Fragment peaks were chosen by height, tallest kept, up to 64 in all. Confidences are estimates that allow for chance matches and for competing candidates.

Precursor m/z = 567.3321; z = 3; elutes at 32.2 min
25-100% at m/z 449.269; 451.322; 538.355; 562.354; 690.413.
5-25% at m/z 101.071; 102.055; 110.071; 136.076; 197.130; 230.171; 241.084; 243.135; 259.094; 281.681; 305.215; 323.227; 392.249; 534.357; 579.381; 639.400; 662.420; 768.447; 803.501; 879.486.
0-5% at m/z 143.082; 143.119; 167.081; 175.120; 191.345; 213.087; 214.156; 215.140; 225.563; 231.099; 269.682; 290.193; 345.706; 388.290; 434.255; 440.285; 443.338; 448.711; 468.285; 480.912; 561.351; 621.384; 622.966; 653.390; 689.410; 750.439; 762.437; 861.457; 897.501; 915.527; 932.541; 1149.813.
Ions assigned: y1 (451.32), y2 (538.36), y2++ (269.68), y3 (639.40), y4 (768.45), b1 (392.25), b2 (449.27), b3 (562.35), b4 (690.41), b5 (803.50), b6 (932.54), y4-H2O (750.44), y5-H2O (879.49), a3 (534.36), a4 (662.42), int ET-H2O (213.09), int LE-CO (215.14), int ET (231.10), int EE-H2O (241.08), int LE (243.14), int EE (259.09), Q immonium (101.07), E immonium (102.06), whole tag (305.22)
Best candidate: [+304.2071]-SGLQLEETSK[+304.2071]
Est. probability: 99%
Precursor mass error: +5.6 ppm | Bonds covered: 9 of 9 | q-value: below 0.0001 | Protein match: 5-oxoprolinase (Oplah, Q8K010) | Residues: 642-651 | Taxon: Mus musculus | Order taken from the database: none

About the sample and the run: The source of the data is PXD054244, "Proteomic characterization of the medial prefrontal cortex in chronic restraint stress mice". The sample material stems from Mus musculus. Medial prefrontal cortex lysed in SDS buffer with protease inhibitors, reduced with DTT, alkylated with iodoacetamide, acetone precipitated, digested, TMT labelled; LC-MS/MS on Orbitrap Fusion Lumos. The sample: material: medial prefrontal cortex. The digest was prepared with trypsin. Acquired on Orbitrap Fusion Lumos.